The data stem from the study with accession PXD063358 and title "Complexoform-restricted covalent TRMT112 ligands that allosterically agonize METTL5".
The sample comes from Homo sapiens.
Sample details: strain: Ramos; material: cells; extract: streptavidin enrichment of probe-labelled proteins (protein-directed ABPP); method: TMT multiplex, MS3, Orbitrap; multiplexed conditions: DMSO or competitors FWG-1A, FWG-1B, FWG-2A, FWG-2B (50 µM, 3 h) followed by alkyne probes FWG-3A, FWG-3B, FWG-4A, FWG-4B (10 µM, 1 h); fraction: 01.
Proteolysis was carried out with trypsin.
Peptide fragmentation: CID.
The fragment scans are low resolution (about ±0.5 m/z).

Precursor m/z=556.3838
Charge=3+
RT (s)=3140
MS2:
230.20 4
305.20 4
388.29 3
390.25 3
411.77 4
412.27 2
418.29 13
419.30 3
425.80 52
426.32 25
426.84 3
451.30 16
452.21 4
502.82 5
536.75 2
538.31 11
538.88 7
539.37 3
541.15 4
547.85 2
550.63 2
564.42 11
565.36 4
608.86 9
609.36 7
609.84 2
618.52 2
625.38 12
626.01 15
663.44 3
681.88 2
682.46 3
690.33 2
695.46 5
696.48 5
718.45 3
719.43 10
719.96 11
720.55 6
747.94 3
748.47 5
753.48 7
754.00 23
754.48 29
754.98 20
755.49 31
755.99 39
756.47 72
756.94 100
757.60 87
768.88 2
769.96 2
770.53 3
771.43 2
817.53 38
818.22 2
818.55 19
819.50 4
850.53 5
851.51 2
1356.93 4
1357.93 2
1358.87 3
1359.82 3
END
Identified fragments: 451.30 (y1); 564.42 (y2); 663.44 (y3); 817.53 (y5); 625.38 (y6++); 418.29 (b1); 850.53 (b2); 425.80 (b2++); 502.82 (b4++); 608.86 (b6++); 390.25 (a1); 419.30 (b1 isotope); 452.21 (y1 isotope); 565.36 (y2 isotope); 851.51 (b2 isotope)
Proposed peptide: [TMTpro]-LK[TMTpro]PGVIK[TMTpro] (almost certain, 99%)
Modified residues: a TMTpro tag on the N-terminus, a TMTpro tag on K2 and a TMTpro tag on K7
Monoisotopic mass: 1666.1327 Da
Error: -1.9 ppm
Protein: LIM domain only protein 7 (LMO7, Q8WWI1)
Protein's organism: Homo sapiens